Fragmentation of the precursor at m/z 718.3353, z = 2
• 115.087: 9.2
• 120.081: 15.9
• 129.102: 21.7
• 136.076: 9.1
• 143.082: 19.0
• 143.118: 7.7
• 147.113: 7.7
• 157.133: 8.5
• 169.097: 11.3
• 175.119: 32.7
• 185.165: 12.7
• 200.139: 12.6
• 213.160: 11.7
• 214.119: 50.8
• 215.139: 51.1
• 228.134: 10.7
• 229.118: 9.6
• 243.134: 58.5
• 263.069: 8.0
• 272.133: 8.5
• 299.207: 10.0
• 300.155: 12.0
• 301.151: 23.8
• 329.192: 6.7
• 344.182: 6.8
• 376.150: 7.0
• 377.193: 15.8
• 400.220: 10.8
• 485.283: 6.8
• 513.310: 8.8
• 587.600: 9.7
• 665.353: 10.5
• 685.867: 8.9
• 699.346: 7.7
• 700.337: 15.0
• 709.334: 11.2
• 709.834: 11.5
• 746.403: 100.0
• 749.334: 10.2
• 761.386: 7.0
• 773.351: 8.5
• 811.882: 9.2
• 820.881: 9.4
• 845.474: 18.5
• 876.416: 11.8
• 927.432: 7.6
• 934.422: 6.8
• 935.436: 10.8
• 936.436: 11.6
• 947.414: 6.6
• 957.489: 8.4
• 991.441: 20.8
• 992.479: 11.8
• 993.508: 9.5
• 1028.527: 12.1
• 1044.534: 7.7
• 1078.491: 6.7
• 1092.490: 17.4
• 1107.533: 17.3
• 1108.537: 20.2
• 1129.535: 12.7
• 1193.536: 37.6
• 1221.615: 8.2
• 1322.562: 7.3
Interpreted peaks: 129.102 y1-18, 147.113 y1, 215.139 a2, 243.134 b2, 301.151 y3, 344.182 b3, 400.220 y4, 709.334 prec-18^2, 709.834 prec-18^2+i, 761.386 y7, 876.416 y8, 991.441 y9, 1092.490 y10, 1129.535 y11-64, 1193.536 y11
Assignment: IETTDDTM(+15.99)LVN(-17.03)GK
Confidence in the match: 0.70
Other contenders: none of these [0.30]

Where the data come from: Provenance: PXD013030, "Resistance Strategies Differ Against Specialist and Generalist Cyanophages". The sample: organism: Synechococcus; treatment: uninfected. The enzyme used for digestion was trypsin. How were the spectra acquired? On Q Exactive, using HCD.